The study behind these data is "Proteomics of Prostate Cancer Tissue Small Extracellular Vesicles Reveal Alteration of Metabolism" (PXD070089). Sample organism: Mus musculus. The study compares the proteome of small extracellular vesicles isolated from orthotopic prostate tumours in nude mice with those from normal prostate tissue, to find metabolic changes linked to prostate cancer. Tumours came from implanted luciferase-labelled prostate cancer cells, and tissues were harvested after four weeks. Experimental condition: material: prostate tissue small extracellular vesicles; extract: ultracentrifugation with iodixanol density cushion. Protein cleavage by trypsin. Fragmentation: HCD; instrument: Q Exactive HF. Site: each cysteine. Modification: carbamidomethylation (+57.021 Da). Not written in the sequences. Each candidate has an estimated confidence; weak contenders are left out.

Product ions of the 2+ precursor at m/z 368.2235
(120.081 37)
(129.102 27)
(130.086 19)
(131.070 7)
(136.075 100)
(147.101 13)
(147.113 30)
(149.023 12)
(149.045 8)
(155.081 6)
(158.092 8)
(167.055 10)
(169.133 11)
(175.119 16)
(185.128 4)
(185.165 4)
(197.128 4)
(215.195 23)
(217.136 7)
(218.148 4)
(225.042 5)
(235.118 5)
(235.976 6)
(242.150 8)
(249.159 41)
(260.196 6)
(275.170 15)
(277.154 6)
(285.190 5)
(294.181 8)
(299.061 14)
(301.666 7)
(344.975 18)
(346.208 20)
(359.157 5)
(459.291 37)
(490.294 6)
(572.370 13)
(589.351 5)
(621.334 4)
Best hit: YLLAGAK, probability 0.99
Modified residues: none
Chemical formula: C35H58N8O9
Theoretical neutral mass: 734.4327 Da
Error: -0.3 ppm
Share of listed intensity explained: 56%
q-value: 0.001
Observed mass: 734.432 Da
Marked peaks:
129.102  y1-H2O
130.086  y1-NH3
136.075  imm Y
147.113  y1
185.128  int. LA
218.148  y2
242.150  int. LAG
249.159  a2
275.170  y3
277.154  b2
346.208  y4
459.291  y5
572.370  y6